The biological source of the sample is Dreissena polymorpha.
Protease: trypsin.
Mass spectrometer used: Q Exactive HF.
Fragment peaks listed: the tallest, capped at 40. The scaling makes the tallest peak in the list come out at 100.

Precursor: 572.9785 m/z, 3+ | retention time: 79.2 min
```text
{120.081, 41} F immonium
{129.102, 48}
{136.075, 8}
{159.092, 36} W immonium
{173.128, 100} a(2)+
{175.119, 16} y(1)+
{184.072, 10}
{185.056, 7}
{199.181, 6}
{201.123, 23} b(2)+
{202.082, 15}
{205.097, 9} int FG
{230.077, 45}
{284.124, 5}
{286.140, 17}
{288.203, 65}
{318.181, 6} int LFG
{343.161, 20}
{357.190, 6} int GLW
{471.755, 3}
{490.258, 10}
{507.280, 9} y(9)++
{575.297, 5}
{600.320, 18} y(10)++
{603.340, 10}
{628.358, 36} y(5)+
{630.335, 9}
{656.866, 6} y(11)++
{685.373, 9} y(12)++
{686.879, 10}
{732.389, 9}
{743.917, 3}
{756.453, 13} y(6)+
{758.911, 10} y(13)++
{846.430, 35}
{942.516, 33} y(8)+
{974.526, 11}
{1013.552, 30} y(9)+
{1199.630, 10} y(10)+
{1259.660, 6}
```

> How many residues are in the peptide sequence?
15 residues in total.

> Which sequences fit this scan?
SLFGLWAGEKPLWGR 99%

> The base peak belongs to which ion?
The annotation at m/z 173.128 is a(2)+, which stands for the first 2 residues (SL), charge 1+, minus CO.